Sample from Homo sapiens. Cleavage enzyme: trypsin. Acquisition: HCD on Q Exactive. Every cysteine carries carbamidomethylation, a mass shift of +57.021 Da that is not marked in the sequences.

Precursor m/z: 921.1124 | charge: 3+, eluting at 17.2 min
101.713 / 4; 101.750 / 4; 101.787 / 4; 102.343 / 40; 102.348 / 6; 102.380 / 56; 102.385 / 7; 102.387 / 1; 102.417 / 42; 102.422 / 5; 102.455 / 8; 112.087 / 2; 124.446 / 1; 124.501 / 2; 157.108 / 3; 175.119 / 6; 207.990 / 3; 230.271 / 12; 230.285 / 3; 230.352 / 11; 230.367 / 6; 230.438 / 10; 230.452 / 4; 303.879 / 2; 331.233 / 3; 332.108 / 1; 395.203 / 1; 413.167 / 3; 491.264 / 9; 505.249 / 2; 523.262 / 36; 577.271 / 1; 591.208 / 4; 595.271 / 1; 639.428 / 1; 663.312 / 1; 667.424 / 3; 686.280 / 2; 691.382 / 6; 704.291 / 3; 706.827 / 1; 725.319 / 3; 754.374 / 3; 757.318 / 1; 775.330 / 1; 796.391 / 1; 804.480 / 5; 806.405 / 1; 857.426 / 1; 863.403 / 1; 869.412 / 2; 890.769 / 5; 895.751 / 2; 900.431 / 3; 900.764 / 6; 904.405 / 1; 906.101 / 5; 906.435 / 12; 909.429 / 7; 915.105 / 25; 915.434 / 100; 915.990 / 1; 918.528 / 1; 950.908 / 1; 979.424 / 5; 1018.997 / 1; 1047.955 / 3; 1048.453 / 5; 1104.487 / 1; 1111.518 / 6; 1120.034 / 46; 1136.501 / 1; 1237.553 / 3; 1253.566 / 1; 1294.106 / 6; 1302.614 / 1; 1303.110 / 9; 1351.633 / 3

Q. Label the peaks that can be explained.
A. 175.119 [y1 +R]; 395.203 [y3 +YG]; 523.262 [y4 +Q]; 725.319 [y6 +SD]; 577.271 [y10 2+]; 663.312 [y12 2+ +AT]; 706.827 [y13 2+ +S]; 950.908 [y18 2+]; 979.424 [y19 2+ +G]; 1047.955 [y20 2+ +H]; 1104.487 [y21 2+ +L]; 1253.566 [y24 2+ +LGQ]; 1303.110 [y25 2+ +V]; 667.424 [b6]; 804.480 [b7 +H]; 918.528 [b9 +GG]; 754.374 [b15 2+]; 1018.997 [b20 2+]; 1120.034 [b22 2+ +SD]; 1294.106 [b25 2+ +QYG]; 157.108 [y1-H2O]; 505.249 [y4-H2O]; 863.403 [y7-H2O]; 1136.501 [y10-NH3]; 1237.553 [y11-NH3]; 796.391 [b16-NH3 2+]; 1111.518 [b22-NH3 2+]; 639.428 [a6]; 915.105 [precursor-H2O 3+]; 915.434 [precursor-NH3 3+]; 112.087 [imm R-NH3]; 1048.453 [y20 2+ M+1]

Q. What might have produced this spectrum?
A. RVLGQLHGGPSSCSATGTNRSDQYGR
Chance of being right: 0.99
Runners-up: none close

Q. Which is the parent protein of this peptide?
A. Protease 1 (P15636, Achromobacter lyticus), residues 409 to 434.

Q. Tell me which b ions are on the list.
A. b6, b7, b9, b15, b20, b22 and b25.

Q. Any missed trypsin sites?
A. The chain stayed uncut after R1 and R20, which makes 2.

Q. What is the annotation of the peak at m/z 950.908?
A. Identity of m/z 950.908: y18 2+ - the last 18 residues (GPSSCSATGTNRSDQYGR), charge 2+.